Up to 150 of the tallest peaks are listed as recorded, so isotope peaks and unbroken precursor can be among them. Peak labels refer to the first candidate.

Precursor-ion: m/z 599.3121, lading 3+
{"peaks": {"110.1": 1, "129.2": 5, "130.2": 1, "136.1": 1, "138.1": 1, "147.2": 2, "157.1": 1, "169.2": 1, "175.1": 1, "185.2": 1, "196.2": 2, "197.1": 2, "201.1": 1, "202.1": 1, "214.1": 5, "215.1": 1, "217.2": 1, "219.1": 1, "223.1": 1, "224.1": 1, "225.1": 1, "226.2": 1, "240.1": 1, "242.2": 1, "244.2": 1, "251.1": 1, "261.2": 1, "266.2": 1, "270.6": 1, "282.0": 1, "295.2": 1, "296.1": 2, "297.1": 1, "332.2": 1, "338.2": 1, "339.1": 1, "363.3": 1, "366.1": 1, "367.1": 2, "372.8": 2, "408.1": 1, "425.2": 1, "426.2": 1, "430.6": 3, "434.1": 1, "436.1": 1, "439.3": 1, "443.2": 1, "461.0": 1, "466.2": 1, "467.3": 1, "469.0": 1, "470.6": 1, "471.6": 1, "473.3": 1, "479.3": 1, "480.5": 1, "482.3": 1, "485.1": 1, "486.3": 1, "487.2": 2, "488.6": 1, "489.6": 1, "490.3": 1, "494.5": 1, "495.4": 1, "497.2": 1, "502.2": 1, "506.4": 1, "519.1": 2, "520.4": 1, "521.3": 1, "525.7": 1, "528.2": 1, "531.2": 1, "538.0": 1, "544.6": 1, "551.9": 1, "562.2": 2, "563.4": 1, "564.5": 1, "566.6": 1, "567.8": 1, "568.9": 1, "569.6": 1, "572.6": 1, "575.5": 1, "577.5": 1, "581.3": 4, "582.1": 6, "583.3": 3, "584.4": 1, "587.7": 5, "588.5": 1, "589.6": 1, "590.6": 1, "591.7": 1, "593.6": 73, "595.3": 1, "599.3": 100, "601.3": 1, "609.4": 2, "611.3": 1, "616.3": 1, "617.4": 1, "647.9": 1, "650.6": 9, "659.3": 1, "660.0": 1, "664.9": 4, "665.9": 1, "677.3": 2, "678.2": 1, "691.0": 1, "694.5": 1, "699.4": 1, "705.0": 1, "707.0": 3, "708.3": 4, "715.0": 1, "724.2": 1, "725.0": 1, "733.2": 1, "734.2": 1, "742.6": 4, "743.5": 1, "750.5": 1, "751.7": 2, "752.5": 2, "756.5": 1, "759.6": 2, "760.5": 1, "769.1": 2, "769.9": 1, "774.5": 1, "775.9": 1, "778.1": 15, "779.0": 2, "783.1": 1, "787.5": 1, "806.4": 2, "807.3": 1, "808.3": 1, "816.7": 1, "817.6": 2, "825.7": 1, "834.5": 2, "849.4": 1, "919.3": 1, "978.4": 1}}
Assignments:
y1 +K: 147.2
y2 +N: 261.2
y5 +TEA: 562.2
y6 +D: 677.3
y7 +E: 806.4
y10++ +KDL: 582.1
y11++ +H: 650.6
y12++ +I: 707.0
y13++ +A: 742.6
y14++ +A: 778.1
y15++ +I: 834.5
y1-H2O: 129.2
b3-NH3: 296.1
b4-NH3: 367.1
a2: 214.1
precursor-H2O+++: 593.6
y5 isotope: 563.4
y6 isotope: 678.2
y7 isotope: 807.3
Putative IDs: {"QIAAIHKDLEDTEANK": "99%"}
PTMs: none; Molecular formula: C76H126N22O28; Theoretical neutral mass: 1794.9112 Da; Mass error: +1.8 ppm; Matched intensity: 36%; Protein match: Structural maintenance of chromosomes protein 3 (Smc3, Q9CW03); Residues the ladder does not order: K7-L9, T12-A14

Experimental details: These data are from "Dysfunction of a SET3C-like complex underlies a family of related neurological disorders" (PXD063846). Organism(s): Mus musculus. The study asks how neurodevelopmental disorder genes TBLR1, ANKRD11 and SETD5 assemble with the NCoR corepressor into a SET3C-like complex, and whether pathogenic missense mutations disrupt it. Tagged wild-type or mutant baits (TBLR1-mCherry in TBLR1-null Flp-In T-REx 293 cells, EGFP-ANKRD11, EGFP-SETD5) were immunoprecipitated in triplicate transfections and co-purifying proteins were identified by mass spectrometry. Sample conditions: material: cells; treatment: bait: wild-type EGFP-ANKRD11. Proteolysis: trypsin. Peptide fragmentation: HCD. Fragment m/z values are accurate only to about 0.5.